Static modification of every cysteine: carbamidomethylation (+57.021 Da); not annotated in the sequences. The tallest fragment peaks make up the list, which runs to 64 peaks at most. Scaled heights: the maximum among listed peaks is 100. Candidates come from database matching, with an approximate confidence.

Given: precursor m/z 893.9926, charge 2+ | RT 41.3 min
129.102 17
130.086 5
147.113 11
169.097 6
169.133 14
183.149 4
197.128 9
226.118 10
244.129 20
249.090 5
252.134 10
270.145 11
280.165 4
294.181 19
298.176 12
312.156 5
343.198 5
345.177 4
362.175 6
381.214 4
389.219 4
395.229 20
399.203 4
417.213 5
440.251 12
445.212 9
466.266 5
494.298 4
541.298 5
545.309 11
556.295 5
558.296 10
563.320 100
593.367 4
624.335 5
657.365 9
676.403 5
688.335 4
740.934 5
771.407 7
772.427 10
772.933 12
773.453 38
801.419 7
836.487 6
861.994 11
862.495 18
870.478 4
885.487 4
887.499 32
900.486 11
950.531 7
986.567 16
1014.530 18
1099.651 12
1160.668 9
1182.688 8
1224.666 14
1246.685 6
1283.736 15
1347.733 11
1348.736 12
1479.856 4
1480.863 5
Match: KDPVTM(+15.99)LVNPLPATFK (firm)
PTMs: oxidation on M6 | Precursor mass error: +0.4 ppm | Intensity explained: 93% | Backbone bonds with an ion: 13 of 15 | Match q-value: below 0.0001 | Neutral mass: 1785.971 Da | Order not fixed by the main ion series: K1-D2, P3-V4
Matched peaks:
* 147.11 = y1
* 294.18 = y2
* 395.23 = y3
* 466.27 = y4
* 563.32 = y5
* 676.40 = y6
* 773.45 = y7
* 887.50 = y8
* 986.57 = y9
* 1099.65 = y10
* 1246.69 = y11
* 1347.73 = y12
* 772.43 = y14++
* 244.13 = b2
* 440.25 = b4
* 541.30 = b5
* 688.34 = b6
* 801.42 = b7
* 900.49 = b8
* 1014.53 = b9
* 556.30 = b10++
* 1224.67 = b11
* 129.10 = y1-H2O
* 130.09 = y1-NH3
* 545.31 = y5-H2O
* 870.48 = y8-NH3
* 1182.69 = y11-CH4SO
* 1283.74 = y12-CH4SO
* 1479.86 = y14-CH4SO
* 226.12 = b2-H2O
* 624.34 = b6-CH4SO
* 836.49 = b8-CH4SO
* 950.53 = b9-CH4SO
* 1160.67 = b11-CH4SO
* 861.99 = prec-CH4SO++
* 885.49 = prec-NH3++
* 169.10 = int(PA)
* 169.13 = int(PV-CO)
* 197.13 = int(PV)
* 249.09 = int(TM(+15.99))
* 252.13 = int(PAT-H2O)
* 270.15 = int(PAT)
* 280.17 = int(PVT-H2O)
* 298.18 = int(PVT)
* 312.16 = int(DPV)
* 362.18 = int(TM(+15.99)L)
* 417.21 = int(PATF)
* 445.21 = int(PVTM(+15.99))
* 558.30 = int(PVTM(+15.99)L)
* 657.37 = int(PVTM(+15.99)LV)
* 772.93 = y14++ iso1
* 862.50 = prec-CH4SO++ iso1
* 1348.74 = y12 iso1
* 1480.86 = y14-CH4SO iso1

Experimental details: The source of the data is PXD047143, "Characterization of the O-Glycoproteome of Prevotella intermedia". The analysed material came from Prevotella intermedia ATCC 25611 = DSM 20706. The digestion used trypsin. The instrument in this experiment was Orbitrap Fusion Lumos.